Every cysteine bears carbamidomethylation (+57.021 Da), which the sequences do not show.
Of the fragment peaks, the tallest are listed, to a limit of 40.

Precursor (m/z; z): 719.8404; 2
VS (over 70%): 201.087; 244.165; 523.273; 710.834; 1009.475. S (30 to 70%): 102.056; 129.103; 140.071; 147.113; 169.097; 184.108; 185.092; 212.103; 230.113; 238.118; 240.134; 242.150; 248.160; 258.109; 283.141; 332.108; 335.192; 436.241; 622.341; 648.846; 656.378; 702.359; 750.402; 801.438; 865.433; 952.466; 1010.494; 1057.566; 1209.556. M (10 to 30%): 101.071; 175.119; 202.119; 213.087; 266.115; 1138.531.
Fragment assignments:
101.071 a1
102.056 imm. E
129.103 y1-H2O
147.113 y1
201.087 internal AE
202.119 a2
212.103 b2-H2O
213.087 b2-NH3
230.113 b2
248.160 y2
258.109 internal AEG
283.141 b3-H2O
335.192 y3
436.241 y4
523.273 y5
622.341 y6
710.834 p-H2O²⁺
750.402 y8
865.433 y9
952.466 y10
1009.475 y11
1138.531 y12
1209.556 y13
Top candidate: QTAEGSDGAVSTSTK (0.99)
Theoretical neutral mass: 1437.6583 Da
Bond coverage: 12 of 14
Source protein: rRNA biogenesis protein RRP5 (let-716, Q18038)
Protein's organism: Caenorhabditis elegans
Neutral mass: 1437.666 Da

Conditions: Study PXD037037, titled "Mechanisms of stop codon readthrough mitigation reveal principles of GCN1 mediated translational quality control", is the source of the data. Species listed for the study: Caenorhabditis elegans and Homo sapiens. Enzymatic digestion was performed using trypsin. Fragmentation was carried out by HCD, with Q Exactive HF as the instrument.